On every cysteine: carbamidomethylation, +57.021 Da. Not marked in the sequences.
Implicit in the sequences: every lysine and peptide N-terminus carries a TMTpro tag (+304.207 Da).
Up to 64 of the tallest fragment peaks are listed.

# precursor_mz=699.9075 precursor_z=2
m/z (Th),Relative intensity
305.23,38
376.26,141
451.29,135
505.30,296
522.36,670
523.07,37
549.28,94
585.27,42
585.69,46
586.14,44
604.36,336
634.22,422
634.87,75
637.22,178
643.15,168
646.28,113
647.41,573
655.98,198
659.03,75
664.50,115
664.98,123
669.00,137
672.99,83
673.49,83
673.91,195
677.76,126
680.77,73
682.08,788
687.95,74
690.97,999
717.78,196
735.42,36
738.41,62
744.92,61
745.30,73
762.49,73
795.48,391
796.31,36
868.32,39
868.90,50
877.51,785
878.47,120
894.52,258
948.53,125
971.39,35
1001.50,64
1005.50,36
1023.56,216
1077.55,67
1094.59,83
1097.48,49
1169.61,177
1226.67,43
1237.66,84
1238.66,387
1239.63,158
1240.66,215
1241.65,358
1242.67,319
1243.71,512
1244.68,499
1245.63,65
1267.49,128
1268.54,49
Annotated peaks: 451.29 -> y1, 522.36 -> y2, 738.41 -> y4, 795.48 -> y5, 894.52 -> y6, 1023.56 -> y7, 376.26 -> b1, 505.30 -> b2, 604.36 -> b3, 762.49 -> b5, 877.51 -> b6, 948.53 -> b7, 1005.50 -> y7-H2O, 690.97 -> parent-H2O(2+), 796.31 -> y5 M+1, 878.47 -> b6 M+1
Best hit: AEVGTDAK
Conf.: 0.99
Elemental formula: C48[13C]14H105N11[15N]4O20; Intensity explained: 38%; Backbone bonds with an ion: 7 of 7; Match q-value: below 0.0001; Organism: Streptomyces formicae

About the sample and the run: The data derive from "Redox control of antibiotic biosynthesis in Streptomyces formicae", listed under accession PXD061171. Sample origin: Streptomyces formicae. Experimental condition: material: whole-cell biomass; medium: SFM agar; time: 5 days growth. Cleaved with trypsin. Instrument = Orbitrap Eclipse; fragmentation = CID. MS2 resolution: low (0.5 m/z tolerance).